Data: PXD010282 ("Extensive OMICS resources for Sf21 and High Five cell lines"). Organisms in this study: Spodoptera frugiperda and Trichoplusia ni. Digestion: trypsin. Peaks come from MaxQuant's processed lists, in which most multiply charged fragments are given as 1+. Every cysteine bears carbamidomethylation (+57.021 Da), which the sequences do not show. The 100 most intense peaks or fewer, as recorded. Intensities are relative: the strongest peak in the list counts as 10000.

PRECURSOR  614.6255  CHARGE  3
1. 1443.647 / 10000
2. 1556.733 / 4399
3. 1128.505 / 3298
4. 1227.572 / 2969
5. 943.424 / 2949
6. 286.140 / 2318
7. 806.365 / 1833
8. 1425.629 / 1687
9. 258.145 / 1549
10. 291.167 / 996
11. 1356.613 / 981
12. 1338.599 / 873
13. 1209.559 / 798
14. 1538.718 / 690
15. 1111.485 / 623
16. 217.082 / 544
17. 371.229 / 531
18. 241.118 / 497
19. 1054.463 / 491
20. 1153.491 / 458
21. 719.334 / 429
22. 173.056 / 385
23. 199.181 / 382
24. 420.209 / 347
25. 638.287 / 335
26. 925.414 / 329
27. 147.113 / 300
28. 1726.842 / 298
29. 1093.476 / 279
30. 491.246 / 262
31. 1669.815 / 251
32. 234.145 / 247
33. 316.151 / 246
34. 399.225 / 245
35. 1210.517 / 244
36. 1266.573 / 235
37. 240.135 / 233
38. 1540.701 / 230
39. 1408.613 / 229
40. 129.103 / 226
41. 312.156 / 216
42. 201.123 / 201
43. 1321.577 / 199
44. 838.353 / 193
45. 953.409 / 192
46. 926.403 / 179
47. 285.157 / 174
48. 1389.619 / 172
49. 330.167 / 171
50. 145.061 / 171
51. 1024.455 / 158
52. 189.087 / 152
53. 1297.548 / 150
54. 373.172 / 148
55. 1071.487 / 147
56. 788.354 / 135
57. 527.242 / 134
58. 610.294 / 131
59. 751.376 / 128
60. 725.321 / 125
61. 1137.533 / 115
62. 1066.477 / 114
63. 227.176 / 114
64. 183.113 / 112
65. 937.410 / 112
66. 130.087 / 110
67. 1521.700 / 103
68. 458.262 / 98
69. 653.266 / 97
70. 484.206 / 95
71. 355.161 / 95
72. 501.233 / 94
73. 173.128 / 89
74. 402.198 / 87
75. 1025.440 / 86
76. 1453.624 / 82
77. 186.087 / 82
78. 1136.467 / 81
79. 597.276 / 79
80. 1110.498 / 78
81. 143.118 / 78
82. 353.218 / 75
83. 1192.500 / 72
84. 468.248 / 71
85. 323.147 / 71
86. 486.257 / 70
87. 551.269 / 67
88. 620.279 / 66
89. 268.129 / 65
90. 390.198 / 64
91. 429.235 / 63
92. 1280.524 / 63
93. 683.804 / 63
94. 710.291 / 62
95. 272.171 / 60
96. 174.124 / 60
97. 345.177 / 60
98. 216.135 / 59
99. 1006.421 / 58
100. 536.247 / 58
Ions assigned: 147.113 = y1 +K; 234.145 = y2 +S; 291.167 = y3 +G; 420.209 = y4 +E; 491.246 = y5 +A; 719.334 = y7 +NN; 806.365 = y8 +S; 943.424 = y9 +H; 1071.487 = y10 +Q; 536.247 = y10^2; 1128.505 = y11 +G; 1227.572 = y12 +V; 1356.613 = y13 +E; 1443.647 = y14 +S; 1556.733 = y15 +I; 1669.815 = y16 +L; 1726.842 = y17 +G; 173.056 = b2 +N(+0.98)G; 286.140 = b3 +L; 399.225 = b4 +I; 486.257 = b5 +S; 129.103 = y1-H2O; 130.087 = y1-NH3; 216.135 = y2-H2O; 402.198 = y4-H2O; 788.354 = y8-H2O; 925.414 = y9-H2O; 926.403 = y9-NH3; 1054.463 = y10-NH3; 527.242 = y10-H2O^2; 1110.498 = y11-H2O; 1111.485 = y11-NH3; 1209.559 = y12-H2O; 1338.599 = y13-H2O; 1425.629 = y14-H2O; 1538.718 = y15-H2O; 268.129 = b3-H2O; 468.248 = b5-H2O; 610.294 = b12-H2O^2; 145.061 = a2; 258.145 = a3; 371.229 = a4; 458.262 = a5; 173.128 = internal IS-CO; 183.113 = internal IS-H2O; 186.087 = internal GQ; 189.087 = internal SE-CO; 199.181 = internal LI-CO; 201.123 = internal IS; 217.082 = internal SE; 227.176 = internal LI; 285.157 = internal VGQ; 312.156 = internal ISE-H2O; 316.151 = internal SEV; 323.147 = internal GQH; 330.167 = internal ISE; 373.172 = internal SEVG; 429.235 = internal ISEV
Possible identities:
1) N(+0.98)GLISEVGQHSNNAEGSK - strong
PTMs: deamidation on N1; Calculated mass: 1840.8551 Da; Matched intensity: 88%; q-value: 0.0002; Protein: protein-serine/threonine phosphatase (LOC113505975, A0A7E5WWV2); Protein's organism: Trichoplusia ni; Measured neutral mass: 1840.855 Da